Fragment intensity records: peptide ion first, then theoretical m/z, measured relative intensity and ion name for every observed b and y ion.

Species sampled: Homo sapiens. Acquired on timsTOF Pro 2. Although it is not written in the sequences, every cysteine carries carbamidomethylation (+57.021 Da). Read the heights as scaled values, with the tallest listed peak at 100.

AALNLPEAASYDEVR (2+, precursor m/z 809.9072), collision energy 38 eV
256.166: 31 b3 | 370.208: 43 b4 | 403.230: 14 y3
483.293: 100 b5 | 518.257: 30 y4 | 580.345: 10 b6
681.320: 5 y5 | 709.388: 33 b7 | 768.352: 27 y6
780.425: 5 b8 | 839.389: 20 y7 | 910.427: 54 y8
1039.469: 22 y9 | 1136.522: 98 y10 | 1249.606: 5 y11
1363.649: 21 y12

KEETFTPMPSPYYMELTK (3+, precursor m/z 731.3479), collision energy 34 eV
490.287: 43 y4 | 522.757: 43 y8^2+ | 614.800: 42 y10^2+
621.328: 100 y5 | 623.295: 89 b11^2+ | 635.304: 45 b5
736.351: 42 b6 | 784.391: 19 y6 | 903.428: 62 y15^2+
947.454: 42 y7 | 964.444: 64 b8 | 967.949: 64 y16^2+
1044.507: 87 y8 | 1131.539: 18 y9 | 1148.529: 24 b10
1228.592: 65 y10 | 1359.632: 8 y11

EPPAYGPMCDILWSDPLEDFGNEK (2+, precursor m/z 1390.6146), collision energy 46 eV
594.288: 78 y5 | 709.315: 100 y6 | 1003.401: 69 b9
1048.495: 80 y9 | 1250.554: 51 y11

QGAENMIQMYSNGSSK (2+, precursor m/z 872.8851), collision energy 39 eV
386.167: 45 b4 | 492.241: 83 y5 | 500.210: 100 b5
579.273: 47 y6 | 631.250: 19 b6 | 742.337: 42 y7
744.334: 36 b7 | 872.393: 44 b8 | 873.377: 50 y8
1001.436: 62 y9 | 1003.434: 41 b9 | 1114.520: 26 y10
1166.497: 38 b10 | 1245.560: 47 y11 | 1359.603: 20 y12
1488.646: 35 y13